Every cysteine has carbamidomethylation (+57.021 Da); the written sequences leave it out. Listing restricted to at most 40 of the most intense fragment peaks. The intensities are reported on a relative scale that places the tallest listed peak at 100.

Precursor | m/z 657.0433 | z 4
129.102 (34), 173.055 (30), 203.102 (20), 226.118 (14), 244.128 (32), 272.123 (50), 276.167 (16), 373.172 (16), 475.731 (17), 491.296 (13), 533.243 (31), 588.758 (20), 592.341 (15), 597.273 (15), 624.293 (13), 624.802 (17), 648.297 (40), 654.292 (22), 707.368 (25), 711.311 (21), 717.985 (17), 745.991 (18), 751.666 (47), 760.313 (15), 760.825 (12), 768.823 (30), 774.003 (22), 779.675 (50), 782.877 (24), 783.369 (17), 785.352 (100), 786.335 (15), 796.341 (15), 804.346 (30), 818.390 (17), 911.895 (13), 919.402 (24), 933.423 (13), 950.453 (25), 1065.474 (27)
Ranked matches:
1. NGVTTSDKDVADNNQDNEDTSKTR at M+1 (0.90)
Modifications: none; Theoretical neutral mass: 2623.1594 Da; Explained intensity: 55%; Stretches of unproven order: N1-V3, S6-V10, N17-E18, S21-K22, T23-R24
Peak assignments: 203.102 [int(TT)], 244.128 [int(DK)], 276.167 [y2], 475.731 [y8++], 491.296 [y4], 533.243 [y9++], 588.758 [y10-NH3++], 592.341 [y5], 597.273 [y10++], 654.292 [y11++], 707.368 [y6], 711.311 [y12++], 717.985 [y19+++], 751.666 [y20+++], 760.313 [y13-NH3++], 768.823 [y13++], 785.352 [y21+++], 804.346 [y14++], 933.423 [y8-NH3], 950.453 [y8], 1065.474 [y9]

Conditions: Protease: trypsin. Precursors were fragmented using HCD; instrument: Orbitrap Exploris 480.